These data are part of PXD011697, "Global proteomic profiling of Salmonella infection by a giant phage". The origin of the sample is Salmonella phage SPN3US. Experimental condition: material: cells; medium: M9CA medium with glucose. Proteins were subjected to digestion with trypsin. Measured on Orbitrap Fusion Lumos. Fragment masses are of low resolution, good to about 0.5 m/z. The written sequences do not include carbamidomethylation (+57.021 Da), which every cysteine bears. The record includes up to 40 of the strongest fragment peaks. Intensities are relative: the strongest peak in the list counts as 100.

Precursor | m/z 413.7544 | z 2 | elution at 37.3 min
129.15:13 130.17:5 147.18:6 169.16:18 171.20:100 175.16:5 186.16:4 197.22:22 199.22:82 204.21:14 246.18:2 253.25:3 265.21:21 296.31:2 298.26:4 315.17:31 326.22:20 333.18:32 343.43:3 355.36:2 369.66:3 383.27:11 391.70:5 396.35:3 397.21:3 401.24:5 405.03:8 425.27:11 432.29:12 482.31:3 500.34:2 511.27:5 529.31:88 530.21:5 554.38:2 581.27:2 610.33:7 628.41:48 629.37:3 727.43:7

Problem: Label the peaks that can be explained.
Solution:
129.15,y1-H2O
147.18,y1
171.20,a2
186.16,y2-H2O
199.22,b2
204.21,y2
265.21,y5^2
298.26,b3
315.17,y3-H2O or y6^2
333.18,y3
405.03,precursor-H2O^2
432.29,y4
511.27,y5-H2O
529.31,y5
530.21,y5 M+1
610.33,y6-H2O
628.41,y6
629.37,y6 M+1
727.43,y7

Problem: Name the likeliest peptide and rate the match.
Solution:
1. VVVPVEGK [confident]

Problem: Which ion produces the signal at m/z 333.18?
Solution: Identity of m/z 333.18: y3 - the last 3 residues (EGK), charge 1+.

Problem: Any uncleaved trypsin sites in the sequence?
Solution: Zero missed sites.

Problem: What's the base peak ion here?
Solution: m/z 171.20 corresponds to a2, i.e. the first 2 residues (VV), charge 1+, minus CO.

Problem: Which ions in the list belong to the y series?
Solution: y1, y2, y3, y4, y5, y6 and y7.